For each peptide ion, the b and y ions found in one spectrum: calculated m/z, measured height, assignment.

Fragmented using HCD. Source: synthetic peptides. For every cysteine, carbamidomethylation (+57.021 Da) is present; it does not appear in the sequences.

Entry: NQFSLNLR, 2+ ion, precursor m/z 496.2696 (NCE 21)
749.430(100) y6
602.362(42) y5
515.330(11) y4
477.209(3) b4
439.248(6) y7²⁺
402.246(11) y3
390.177(16) b3
375.219(1) y6²⁺
288.203(4) y2
243.109(68) b2
175.119(4) y1

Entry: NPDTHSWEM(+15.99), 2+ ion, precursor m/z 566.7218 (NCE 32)
1018.393(4) y8
967.390(8) b8
921.341(10) y7
838.348(6) b7
806.314(7) y6
705.266(4) y5
652.269(7) b6
568.207(4) y4
565.237(5) b5
509.700(30) y8²⁺
481.175(5) y3
461.174(1) y7²⁺
428.178(2) b4
327.130(2) b3
295.096(17) y2
212.103(7) b2
166.053(100) y1

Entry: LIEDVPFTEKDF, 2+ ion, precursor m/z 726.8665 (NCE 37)
1226.558(9) y10
1097.515(2) y9
982.488(10) y8
883.420(74) y7
786.367(10) y6
639.298(35) y5
570.313(1) b5
538.251(22) y4
471.245(46) b4
442.213(7) y7²⁺
409.208(70) y3
356.218(14) b3
281.113(5) y2
227.175(100) b2
166.086(7) y1

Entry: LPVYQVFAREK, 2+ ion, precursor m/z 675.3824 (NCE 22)
1203.652(8) b10
1139.621(14) y9
1074.609(3) b9
1040.552(32) y8
877.489(19) y7
847.471(3) b7
749.430(21) y6
700.403(16) b6
650.362(28) y5
618.840(100) y10²⁺
602.330(16) b10²⁺
601.334(13) b5
570.314(18) y9²⁺
537.808(5) b9²⁺
520.780(8) y8²⁺
503.294(10) y4
473.276(14) b4
432.257(9) y3
310.213(17) b3
276.155(6) y2
211.144(18) b2
147.113(8) y1

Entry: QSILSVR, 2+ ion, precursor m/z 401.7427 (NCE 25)
674.420(13) y6
587.388(30) y5
474.303(75) y4
361.219(100) y3
329.182(3) b3
294.197(5) y5²⁺
274.187(13) y2
237.655(5) y4²⁺
216.098(7) b2
175.119(10) y1

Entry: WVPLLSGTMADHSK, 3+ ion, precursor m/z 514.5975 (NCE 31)
1159.578(17) y11
1046.494(87) y10
933.409(100) y9
846.377(38) y8
789.356(16) y7
688.308(28) y6
628.819(81) y12²⁺
580.292(12) y11²⁺
557.268(44) y5
523.750(20) y10²⁺
486.231(16) y4
467.208(9) y9²⁺
395.182(4) y7²⁺
371.204(31) y3
286.155(37) b2
234.145(21) y2
147.113(15) y1

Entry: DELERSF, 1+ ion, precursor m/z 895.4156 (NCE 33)
780.389(100) y6
730.337(10) b6
651.346(38) y5
643.305(34) b5
538.262(7) y4
487.203(12) b4
409.219(39) y3
358.161(26) b3
253.118(13) y2
245.077(60) b2
166.086(3) y1

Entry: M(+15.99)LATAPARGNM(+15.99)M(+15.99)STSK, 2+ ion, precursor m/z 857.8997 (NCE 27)
1454.673(29) y14
1383.635(43) y13
1282.588(43) y12
1211.551(100) y11
727.840(57) y14²⁺
692.321(29) y13²⁺
641.798(14) y12²⁺
504.249(29) b5
433.212(29) b4
422.225(14) y4
335.193(29) y3
332.164(71) b3
261.127(71) b2
234.145(57) y2
147.113(14) y1

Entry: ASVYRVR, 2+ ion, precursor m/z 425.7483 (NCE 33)
779.452(10) y6
692.420(12) y5
676.378(30) b6
593.352(23) y4
577.309(70) b5
430.288(8) y3
390.230(48) y6²⁺
346.714(22) y5²⁺
338.692(3) b6²⁺
297.180(10) y4²⁺
289.158(3) b5²⁺
274.187(23) y2
258.145(5) b3
175.119(100) y1
159.076(32) b2